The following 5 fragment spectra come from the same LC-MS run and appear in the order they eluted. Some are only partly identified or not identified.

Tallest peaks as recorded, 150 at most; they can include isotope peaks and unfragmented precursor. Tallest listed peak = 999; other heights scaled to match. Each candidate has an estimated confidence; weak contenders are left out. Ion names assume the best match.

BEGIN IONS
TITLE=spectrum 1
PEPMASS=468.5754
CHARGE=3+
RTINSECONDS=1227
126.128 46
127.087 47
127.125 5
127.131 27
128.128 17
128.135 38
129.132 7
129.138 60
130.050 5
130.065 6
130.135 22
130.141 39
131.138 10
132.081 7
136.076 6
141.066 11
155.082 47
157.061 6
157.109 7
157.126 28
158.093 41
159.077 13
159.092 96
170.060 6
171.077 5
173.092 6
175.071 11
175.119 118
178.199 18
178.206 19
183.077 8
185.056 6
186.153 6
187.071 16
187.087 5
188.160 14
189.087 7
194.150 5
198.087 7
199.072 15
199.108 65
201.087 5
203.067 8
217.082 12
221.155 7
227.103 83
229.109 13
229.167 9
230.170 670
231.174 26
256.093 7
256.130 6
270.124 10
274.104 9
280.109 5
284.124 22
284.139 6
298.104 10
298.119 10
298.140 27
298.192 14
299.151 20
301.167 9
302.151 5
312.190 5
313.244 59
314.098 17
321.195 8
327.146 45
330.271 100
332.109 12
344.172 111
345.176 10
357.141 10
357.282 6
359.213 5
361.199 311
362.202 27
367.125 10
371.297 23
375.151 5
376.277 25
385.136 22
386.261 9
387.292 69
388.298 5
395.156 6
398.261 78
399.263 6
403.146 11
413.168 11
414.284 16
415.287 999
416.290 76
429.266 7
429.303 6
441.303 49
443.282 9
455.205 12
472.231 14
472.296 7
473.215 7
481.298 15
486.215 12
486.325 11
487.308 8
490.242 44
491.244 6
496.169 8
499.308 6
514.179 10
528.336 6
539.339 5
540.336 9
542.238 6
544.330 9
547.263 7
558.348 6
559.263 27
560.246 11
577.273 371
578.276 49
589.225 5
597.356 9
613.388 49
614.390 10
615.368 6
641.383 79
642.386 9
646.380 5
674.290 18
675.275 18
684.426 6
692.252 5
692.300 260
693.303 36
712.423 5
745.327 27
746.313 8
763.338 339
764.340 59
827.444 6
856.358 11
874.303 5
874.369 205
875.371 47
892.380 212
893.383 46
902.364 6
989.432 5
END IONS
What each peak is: y1 +R = 175.119, y2 +W = 361.199, y3 +E = 490.242, y4 +S = 577.273, y5 +D = 692.300, y6 +A = 763.338, y7 +E = 892.380, y8 +P = 989.432, b2 +K(tmt)G = 415.287, b4 +PE = 641.383, b4^2 = 321.195, b5 +A = 712.423, b6 +D = 827.444, y1-18 = 157.109, y1-17 = 158.093, y2-17 = 344.172, y3-18 = 472.231, y3-17 = 473.215, y4-18 = 559.263, y4-17 = 560.246, y5-18 = 674.290, y5-17 = 675.275, y6-18 = 745.327, y6-17 = 746.313, y7-18 = 874.369, y8-18^2 = 486.215, b2-17 = 398.261, b4-18^2 = 312.190, a1 = 330.271, a2 = 387.292, a4 = 613.388, a5 = 684.426, int. GP-28 = 127.087, int. GP = 155.082, int. AD-28 = 159.077, int. EA-28 = 173.092, int. DS-28 = 175.071, int. EA-18 = 183.077, int. DS-18 = 185.056, int. AD = 187.071, int. SE-28 = 189.087, int. SE-18 = 199.072, int. PE-28 = 199.108, int. EA = 201.087, int. DS = 203.067, int. SE = 217.082, int. PE = 227.103, int. ADS-18 = 256.093, int. ADS = 274.104, int. GPE = 284.124, int. PEA = 298.140, int. DSE-18 = 314.098, int. DSE = 332.109, int. EADS = 403.146, int. PEAD = 413.168, immonium W = 159.092, whole tag = 230.170, reporter ion = 126.128, reporter ion = 127.125, reporter ion = 127.131, reporter ion = 128.128, reporter ion = 128.135, reporter ion = 129.132, reporter ion = 129.138, reporter ion = 130.135, reporter ion = 130.141, reporter ion = 131.138, whole tag M+1 = 231.174, y2-17 M+1 = 345.176, y2 M+1 = 362.202, a2 M+1 = 388.298, b2-17 M+1 = 399.263, b2 M+1 = 416.290, y3 M+1 = 491.244, y4 M+1 = 578.276, a4 M+1 = 614.390, b4 M+1 = 642.386, y5 M+1 = 693.303, y6 M+1 = 764.340, y7-18 M+1 = 875.371, y7 M+1 = 893.383
Top hit: K(tmt)GPEADSEWR, possible; (tmt)-KGPEADSEWR, possible
The site of the modification is ambiguous.
Protein's organism: Mus musculus

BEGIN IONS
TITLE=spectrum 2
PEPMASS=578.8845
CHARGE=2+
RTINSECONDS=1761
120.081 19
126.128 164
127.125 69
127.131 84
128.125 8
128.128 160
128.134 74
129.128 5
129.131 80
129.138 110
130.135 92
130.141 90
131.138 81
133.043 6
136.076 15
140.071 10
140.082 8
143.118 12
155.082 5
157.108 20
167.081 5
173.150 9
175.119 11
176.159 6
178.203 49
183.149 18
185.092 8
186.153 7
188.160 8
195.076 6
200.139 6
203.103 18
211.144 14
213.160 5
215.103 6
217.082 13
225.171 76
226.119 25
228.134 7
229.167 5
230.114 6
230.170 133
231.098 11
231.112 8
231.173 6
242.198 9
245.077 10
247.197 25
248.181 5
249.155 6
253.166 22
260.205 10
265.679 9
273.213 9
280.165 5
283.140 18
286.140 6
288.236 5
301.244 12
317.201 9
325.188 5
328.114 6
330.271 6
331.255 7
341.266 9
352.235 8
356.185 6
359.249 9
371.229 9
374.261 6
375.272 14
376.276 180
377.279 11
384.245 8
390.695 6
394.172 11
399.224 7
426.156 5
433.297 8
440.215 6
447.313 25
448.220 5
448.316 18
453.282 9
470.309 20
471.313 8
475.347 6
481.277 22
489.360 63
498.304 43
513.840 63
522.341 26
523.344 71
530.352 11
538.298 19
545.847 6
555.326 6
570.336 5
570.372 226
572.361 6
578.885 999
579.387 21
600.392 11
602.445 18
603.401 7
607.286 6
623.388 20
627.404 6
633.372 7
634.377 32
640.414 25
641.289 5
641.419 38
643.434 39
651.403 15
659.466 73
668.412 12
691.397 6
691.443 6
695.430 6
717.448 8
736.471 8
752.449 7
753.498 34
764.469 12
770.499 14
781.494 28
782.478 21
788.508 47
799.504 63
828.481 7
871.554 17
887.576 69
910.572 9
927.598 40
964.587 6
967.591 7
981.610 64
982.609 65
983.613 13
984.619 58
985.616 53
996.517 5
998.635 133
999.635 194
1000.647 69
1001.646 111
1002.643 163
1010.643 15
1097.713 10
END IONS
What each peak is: y1 +K(tmt) = 376.276, y2 +L = 489.360, y3 +I = 602.445, y4 +G = 659.466, y5 +E = 788.508, y6 +V = 887.576, b4 = 498.304, b5 +G = 555.326, b6 +I = 668.412, b7 +L = 781.494, y1-17 = 359.249, y5-18 = 770.499, b2-17 = 253.166, b3-17 = 352.235, b4-17 = 481.277, b5-17 = 538.298, b7-17 = 764.469, a2 = 242.198, a3 = 341.266, a4 = 470.309, a6 = 640.414, a7 = 753.498, p-17^2 = 570.372, p^2 = 578.885, int. VEG = 286.140, int. IVEG = 399.224, whole tag = 230.170, reporter ion = 126.128, reporter ion = 127.125, reporter ion = 127.131, reporter ion = 128.125, reporter ion = 128.128, reporter ion = 128.134, reporter ion = 129.128, reporter ion = 129.131, reporter ion = 129.138, reporter ion = 130.135, reporter ion = 130.141, reporter ion = 131.138, whole tag M+1 = 231.173, y1 M+1 = 377.279, a4 M+1 = 471.313, p^2 M+1 = 579.387
Top hit: RIVEGILK(tmt), confident
Calculated mass: 1155.7542 Da | Cleavages seen: 6 of 7 | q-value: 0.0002 | Protein's organism: Mus musculus | Residues the ladder does not order: R1-I2

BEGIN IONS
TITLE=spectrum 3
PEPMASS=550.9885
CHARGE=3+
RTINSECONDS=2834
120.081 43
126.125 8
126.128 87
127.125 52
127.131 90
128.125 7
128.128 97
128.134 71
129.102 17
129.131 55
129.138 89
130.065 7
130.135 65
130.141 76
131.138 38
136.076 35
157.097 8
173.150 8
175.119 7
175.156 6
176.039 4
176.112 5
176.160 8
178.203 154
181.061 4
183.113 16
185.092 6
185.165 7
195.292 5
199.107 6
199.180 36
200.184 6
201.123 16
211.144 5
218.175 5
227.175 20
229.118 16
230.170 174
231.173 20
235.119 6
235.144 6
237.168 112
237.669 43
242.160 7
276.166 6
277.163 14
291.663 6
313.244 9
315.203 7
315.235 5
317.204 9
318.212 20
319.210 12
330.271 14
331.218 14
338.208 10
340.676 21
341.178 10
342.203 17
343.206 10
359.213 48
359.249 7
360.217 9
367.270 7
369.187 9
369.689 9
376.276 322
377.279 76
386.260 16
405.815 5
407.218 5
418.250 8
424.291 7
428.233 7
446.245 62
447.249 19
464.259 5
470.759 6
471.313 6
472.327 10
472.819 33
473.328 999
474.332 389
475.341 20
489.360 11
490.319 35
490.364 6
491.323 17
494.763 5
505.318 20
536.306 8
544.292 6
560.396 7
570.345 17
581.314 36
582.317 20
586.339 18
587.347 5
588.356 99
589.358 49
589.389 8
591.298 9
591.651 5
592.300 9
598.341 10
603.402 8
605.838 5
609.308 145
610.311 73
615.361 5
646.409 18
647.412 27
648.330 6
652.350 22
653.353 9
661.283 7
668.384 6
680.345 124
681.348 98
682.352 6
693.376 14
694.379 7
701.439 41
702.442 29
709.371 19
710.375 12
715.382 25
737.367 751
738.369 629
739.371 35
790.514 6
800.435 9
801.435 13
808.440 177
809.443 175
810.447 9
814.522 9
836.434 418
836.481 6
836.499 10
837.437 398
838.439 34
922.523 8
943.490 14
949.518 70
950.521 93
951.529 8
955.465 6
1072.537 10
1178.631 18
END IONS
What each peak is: y1 +K(tmt) = 376.276, y2 +P = 473.328, y2^2 = 237.168, y3 +D = 588.356, y4 +L = 701.439, y5 +I = 814.522, b1 +(tmt)-E = 359.213, b2 +S = 446.245, b3 +Y = 609.308, b4 +A = 680.345, b5 +G = 737.367, b6 +V = 836.434, b7 +I = 949.518, y1-17 = 359.249, y3-18 = 570.345, b2-18 = 428.233, b3-18 = 591.298, a1 = 331.218, a2 = 418.250, a3 = 581.314, a4 = 652.350, a5 = 709.371, a6 = 808.440, int. GV-28 = 129.102, int. GV = 157.097, int. IL-28 = 199.180, int. LD-28 = 201.123, int. IL = 227.175, int. LD = 229.118, int. ILD = 342.203, immonium Y = 136.076, whole tag = 230.170, reporter ion = 126.125, reporter ion = 126.128, reporter ion = 127.125, reporter ion = 127.131, reporter ion = 128.125, reporter ion = 128.128, reporter ion = 128.134, reporter ion = 129.131, reporter ion = 129.138, reporter ion = 130.135, reporter ion = 130.141, reporter ion = 131.138, int. IL-28 M+1 = 200.184, whole tag M+1 = 231.173, y2^2 M+1 = 237.669, b1 M+1 = 360.217, y1 M+1 = 377.279, b2 M+1 = 447.249, y2 M+1 = 474.332, a3 M+1 = 582.317, y3 M+1 = 589.358, b3-18 M+1 = 592.300, b3 M+1 = 610.311, a4 M+1 = 653.353, b4 M+1 = 681.348, b4 M+2 = 682.352, y4 M+1 = 702.442, a5 M+1 = 710.375, b5 M+1 = 738.369, b5 M+2 = 739.371, a6 M+1 = 809.443, a6 M+2 = 810.447, b6 M+1 = 837.437, b6 M+2 = 838.439, b7 M+1 = 950.521, b7 M+2 = 951.529
Top hit: (tmt)-ESYAGVILDPK(tmt) isolated at M+1, confident
Calculated mass: 1648.9442 Da | Cleavages seen: 10 of 10 | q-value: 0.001 | Protein's organism: Mus musculus | Residues the ladder does not order: none

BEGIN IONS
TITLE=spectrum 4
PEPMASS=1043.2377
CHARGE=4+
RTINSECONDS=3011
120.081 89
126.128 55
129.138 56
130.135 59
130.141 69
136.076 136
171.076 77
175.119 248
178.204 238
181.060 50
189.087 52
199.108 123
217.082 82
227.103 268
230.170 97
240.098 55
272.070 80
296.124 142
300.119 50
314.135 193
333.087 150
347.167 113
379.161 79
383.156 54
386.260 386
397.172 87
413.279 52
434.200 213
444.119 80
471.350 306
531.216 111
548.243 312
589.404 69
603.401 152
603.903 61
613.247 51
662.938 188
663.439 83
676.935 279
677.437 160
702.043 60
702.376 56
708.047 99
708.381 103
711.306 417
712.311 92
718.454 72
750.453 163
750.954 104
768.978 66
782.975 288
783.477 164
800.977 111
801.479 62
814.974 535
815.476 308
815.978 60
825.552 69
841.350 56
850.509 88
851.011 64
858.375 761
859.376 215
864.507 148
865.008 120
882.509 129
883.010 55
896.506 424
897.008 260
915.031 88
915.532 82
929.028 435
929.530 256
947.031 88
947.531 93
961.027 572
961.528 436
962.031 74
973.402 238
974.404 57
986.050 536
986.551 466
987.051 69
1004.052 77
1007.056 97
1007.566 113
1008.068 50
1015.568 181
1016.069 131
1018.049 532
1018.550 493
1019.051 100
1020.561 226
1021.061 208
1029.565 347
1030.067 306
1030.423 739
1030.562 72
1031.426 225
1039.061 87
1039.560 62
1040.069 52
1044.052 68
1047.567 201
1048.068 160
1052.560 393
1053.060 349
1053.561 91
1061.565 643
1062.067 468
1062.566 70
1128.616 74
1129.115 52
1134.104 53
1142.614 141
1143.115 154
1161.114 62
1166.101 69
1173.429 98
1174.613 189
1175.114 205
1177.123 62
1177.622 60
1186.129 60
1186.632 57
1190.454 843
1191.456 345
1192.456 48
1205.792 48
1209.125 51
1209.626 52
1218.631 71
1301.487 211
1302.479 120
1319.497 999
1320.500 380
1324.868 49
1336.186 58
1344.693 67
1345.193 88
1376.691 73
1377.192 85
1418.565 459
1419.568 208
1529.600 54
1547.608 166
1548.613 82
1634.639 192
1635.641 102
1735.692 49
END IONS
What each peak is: y1 +R = 175.119, y3 +GD = 347.167, y4 +S = 434.200, y5 +N = 548.243, y6 +Y = 711.306, y7 +F = 858.375, y8 +D = 973.402, y9 +G = 1030.423, y10 +C(cam) = 1190.454, y11 +E = 1319.497, y12 +V = 1418.565, y13 +E = 1547.608, y14 +S = 1634.639, y15 +T = 1735.692, b2 +IK(tmt) = 471.350, b5 +PTR = 825.552, b5^2 = 413.279, b9 = 1205.792, b9^2 = 603.401, b10^2 +F = 676.935, b11^2 +M(ox) = 750.453, b12^2 +E = 814.974, b13^2 +Y = 896.506, b14^2 +E = 961.027, b15^2 +N = 1018.049, b16^2 +S = 1061.565, b16^3 = 708.047, b18^2 +PE = 1174.613, b22^2 = 1376.691, y5-17 = 531.216, y7-17 = 841.350, y10-17 = 1173.429, y11-18 = 1301.487, y13-18 = 1529.600, b16-18^2 = 1052.560, b18-17^2 = 1166.101, b19-18^2 = 1209.125, int. ST-18 = 171.076, int. ST = 189.087, int. PT = 199.108, int. ES = 217.082, int. PE = 227.103, int. SPE-18 = 296.124, int. SPE = 314.135, int. C(cam)GD = 333.087, immonium F = 120.081, immonium Y = 136.076, whole tag = 230.170, reporter ion = 126.128, reporter ion = 129.138, reporter ion = 130.135, reporter ion = 130.141, b9^2 M+1 = 603.903, b10^2 M+1 = 677.437, b16^3 M+1 = 708.381, y6 M+1 = 712.311, b11^2 M+1 = 750.954, b12^2 M+1 = 815.476, b12^2 M+2 = 815.978, y7 M+1 = 859.376, b13^2 M+1 = 897.008, b14^2 M+1 = 961.528, b14^2 M+2 = 962.031, y8 M+1 = 974.404, b15^2 M+1 = 1018.550, b15^2 M+2 = 1019.051, y9 M+1 = 1031.426, b16-18^2 M+1 = 1053.060, b16-18^2 M+2 = 1053.561, b16^2 M+1 = 1062.067, b16^2 M+2 = 1062.566, b18^2 M+1 = 1175.114, y10 M+1 = 1191.456, y10 M+2 = 1192.456, b19-18^2 M+1 = 1209.626, y11-18 M+1 = 1302.479, y11 M+1 = 1320.500, b22^2 M+1 = 1377.192, y12 M+1 = 1419.568, y13 M+1 = 1548.613, y14 M+1 = 1635.641
Top hit: IK(tmt)PTRPLGLFM(ox)EYENSPESTSEVEC(cam)GDFYNSGDR, confident
Calculated mass: 4168.9197 Da | Cleavages seen: 25 of 33 | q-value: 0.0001 | Protein's organism: Mus musculus | Residues the ladder does not order: I1-K2, P3-R5, P6-L9, P17-E18, G32-D33

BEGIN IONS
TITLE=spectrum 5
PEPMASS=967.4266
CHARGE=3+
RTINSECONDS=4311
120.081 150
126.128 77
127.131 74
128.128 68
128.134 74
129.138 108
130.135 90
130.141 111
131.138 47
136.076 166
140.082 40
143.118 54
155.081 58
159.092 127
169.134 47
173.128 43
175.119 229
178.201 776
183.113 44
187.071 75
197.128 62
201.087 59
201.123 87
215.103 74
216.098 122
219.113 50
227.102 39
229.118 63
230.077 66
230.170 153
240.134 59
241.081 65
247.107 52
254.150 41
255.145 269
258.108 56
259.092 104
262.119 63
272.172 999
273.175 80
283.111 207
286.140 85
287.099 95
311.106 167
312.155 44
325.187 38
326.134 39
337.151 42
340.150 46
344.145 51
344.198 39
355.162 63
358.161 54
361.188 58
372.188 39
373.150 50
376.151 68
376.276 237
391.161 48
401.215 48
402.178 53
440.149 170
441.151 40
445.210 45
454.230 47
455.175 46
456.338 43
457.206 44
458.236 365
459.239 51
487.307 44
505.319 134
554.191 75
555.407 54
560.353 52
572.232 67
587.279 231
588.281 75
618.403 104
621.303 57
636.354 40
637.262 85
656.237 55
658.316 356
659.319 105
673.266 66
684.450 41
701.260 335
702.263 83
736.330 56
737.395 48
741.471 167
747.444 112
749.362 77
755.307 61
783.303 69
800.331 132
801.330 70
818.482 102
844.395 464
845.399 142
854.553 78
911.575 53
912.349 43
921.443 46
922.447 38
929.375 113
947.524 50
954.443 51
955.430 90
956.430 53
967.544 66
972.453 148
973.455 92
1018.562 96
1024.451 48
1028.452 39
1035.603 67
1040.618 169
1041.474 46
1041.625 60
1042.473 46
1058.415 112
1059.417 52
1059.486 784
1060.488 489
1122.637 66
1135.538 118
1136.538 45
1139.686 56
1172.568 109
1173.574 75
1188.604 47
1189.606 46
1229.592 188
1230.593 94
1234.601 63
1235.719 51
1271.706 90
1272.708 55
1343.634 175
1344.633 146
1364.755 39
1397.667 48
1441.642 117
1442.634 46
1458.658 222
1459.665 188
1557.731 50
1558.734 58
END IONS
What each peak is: y1 +R = 175.119, y2 +P = 272.172, y3 +E = 401.215, y4 +G = 458.236, y5 +E = 587.279, y6 +A = 658.316, y7 +W = 844.395, y8 +Q = 972.453, y9 +S = 1059.486, y10 +I = 1172.568, y11 +G = 1229.592, y12 +N = 1343.634, y13 +D = 1458.658, y14 +V = 1557.731, b2 +M(ox)Y = 311.106, b3 +E = 440.149, b4 +N = 554.191, b5 +F = 701.260, b6 +V = 800.331, b7 +E = 929.375, b8 +E = 1058.415, y2-17 = 255.145, y8-18 = 954.443, y8-17 = 955.430, y9-18 = 1041.474, y13-17 = 1441.642, b2-64 = 247.107, b3-64 = 376.151, b5-64 = 637.262, b6-64 = 736.330, b6-17 = 783.303, b7-17 = 912.349, a2 = 283.111, a5 = 673.266, int. IS-28 = 173.128, int. IS-18 = 183.113, int. DA = 187.071, int. AE = 201.087, int. IS = 201.123, int. VD = 215.103, int. SQ = 216.098, int. EP = 227.102, int. VE = 229.118, int. DN = 230.077, int. EE-18 = 241.081, int. AEG = 258.108, int. EE = 259.092, int. NF = 262.119, int. VDA = 286.140, int. DNG = 287.099, int. EVD-18 = 326.134, int. VEE-18 = 340.150, int. EVD = 344.145, int. VEE = 358.161, int. NFV = 361.188, int. NGIS = 372.188, int. ENF-18 = 373.150, int. ENF = 391.161, int. SQW = 402.178, immonium F = 120.081, immonium Y = 136.076, immonium W = 159.092, reporter ion = 126.128, reporter ion = 127.131, reporter ion = 128.128, reporter ion = 128.134, reporter ion = 129.138, reporter ion = 130.135, reporter ion = 130.141, reporter ion = 131.138, y2 M+1 = 273.175, b3 M+1 = 441.151, y4 M+1 = 459.239, y5 M+1 = 588.281, y6 M+1 = 659.319, b5 M+1 = 702.263, b6 M+1 = 801.330, y7 M+1 = 845.399, y8-17 M+1 = 956.430, y8 M+1 = 973.455, y9-18 M+1 = 1042.473, b8 M+1 = 1059.417, y9 M+1 = 1060.488, y10 M+1 = 1173.574, y11 M+1 = 1230.593, y12 M+1 = 1344.633, y13-17 M+1 = 1442.634, y13 M+1 = 1459.665, y14 M+1 = 1558.734
Top hit: M(ox)YENFVEEVDAVDNGISQWAEGEPR, confident
Calculated mass: 2899.2607 Da | Cleavages seen: 21 of 24 | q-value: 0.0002 | Protein's organism: Mus musculus | Residues the ladder does not order: M1-Y2, V9-A11

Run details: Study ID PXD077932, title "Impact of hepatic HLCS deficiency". In terms of species, the sample is from Mus musculus. Conditions of this sample: run type: fraction series; material: liver; genotype: Hlcs floxed; time: 24 h fasted; tmt mix: eGFP-injected control and iCre-injected Hlcs liver knockout; fraction: 2. Digestion enzyme: trypsin. Instrument = Orbitrap Fusion Lumos; fragmentation = HCD.